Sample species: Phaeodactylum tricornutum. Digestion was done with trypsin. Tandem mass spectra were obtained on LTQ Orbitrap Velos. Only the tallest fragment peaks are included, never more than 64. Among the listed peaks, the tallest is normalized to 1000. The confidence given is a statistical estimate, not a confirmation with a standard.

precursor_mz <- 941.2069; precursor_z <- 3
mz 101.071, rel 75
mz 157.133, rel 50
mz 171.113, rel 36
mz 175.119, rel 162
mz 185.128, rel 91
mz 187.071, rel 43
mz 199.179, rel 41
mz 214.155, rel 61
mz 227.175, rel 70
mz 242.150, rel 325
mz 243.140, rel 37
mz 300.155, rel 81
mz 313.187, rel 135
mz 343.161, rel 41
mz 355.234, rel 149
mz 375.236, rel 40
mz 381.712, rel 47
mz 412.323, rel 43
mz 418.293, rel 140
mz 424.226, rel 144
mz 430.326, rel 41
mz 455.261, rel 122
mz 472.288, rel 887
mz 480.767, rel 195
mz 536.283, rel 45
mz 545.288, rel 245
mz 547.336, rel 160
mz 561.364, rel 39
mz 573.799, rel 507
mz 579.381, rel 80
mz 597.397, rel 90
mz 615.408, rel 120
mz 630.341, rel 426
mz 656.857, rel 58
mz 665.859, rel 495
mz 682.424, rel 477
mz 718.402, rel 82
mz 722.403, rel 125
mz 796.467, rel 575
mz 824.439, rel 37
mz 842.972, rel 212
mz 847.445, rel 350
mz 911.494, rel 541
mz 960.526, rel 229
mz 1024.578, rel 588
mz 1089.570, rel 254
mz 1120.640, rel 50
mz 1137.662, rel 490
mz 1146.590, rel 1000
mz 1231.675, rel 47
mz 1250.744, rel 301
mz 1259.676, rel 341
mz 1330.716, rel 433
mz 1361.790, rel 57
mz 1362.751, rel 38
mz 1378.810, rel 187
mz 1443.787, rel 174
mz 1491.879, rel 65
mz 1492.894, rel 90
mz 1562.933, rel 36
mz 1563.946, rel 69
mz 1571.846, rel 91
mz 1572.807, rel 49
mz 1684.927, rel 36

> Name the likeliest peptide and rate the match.
1) (itraq8)-LEGNELEGLALQLLIDNPIPSLR, probability 99%

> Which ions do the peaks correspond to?
Imm-Q at 101.071 | int(LA-CO) at 157.133 | int(GL) at 171.113 | y1+ at 175.119 | int(LA) at 185.128 | int(EG) at 187.071 | int(LL-CO) at 199.179 | int(LQ-CO) at 214.155 | int(LL) at 227.175 | int(LQ) at 242.150 | int(LEG) at 300.155 | int(ALQ) at 313.187 | int(IDN) at 343.161 | int(LQL) at 355.234 | y3+ at 375.236 | b1+ at 418.293 | y4-NH3+ at 455.261 | y4+ at 472.288 | b2+ at 547.336 | y6+ at 682.424 | b4+ at 718.402 | y7+ at 796.467 | b5+ at 847.445 | y8+ at 911.494 | b6+ at 960.526 | y9+ at 1024.578 | b7+ at 1089.570 | y10-NH3+ at 1120.640 | y10+ at 1137.662 | b8+ at 1146.590 | a9+ at 1231.675 | y11+ at 1250.744 | b9+ at 1259.676 | b10+ at 1330.716 | y12-NH3+ at 1361.790 | y12+ at 1378.810 | b11+ at 1443.787 | y13+ at 1491.879 | y13+ M+1 at 1492.894 | y14+ at 1562.933 | b12+ at 1571.846 | b13+ at 1684.927

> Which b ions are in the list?
b1, b2, b4, b5, b6, b7, b8, b9, b10, b11, b12 and b13.

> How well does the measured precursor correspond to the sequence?
The deviation from the calculated m/z of 941.2041 is +3.0 ppm.

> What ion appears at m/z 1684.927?
The signal at m/z 1684.927 corresponds to b13+, namely the first 13 residues (LEGNELEGLALQL), charge 1+.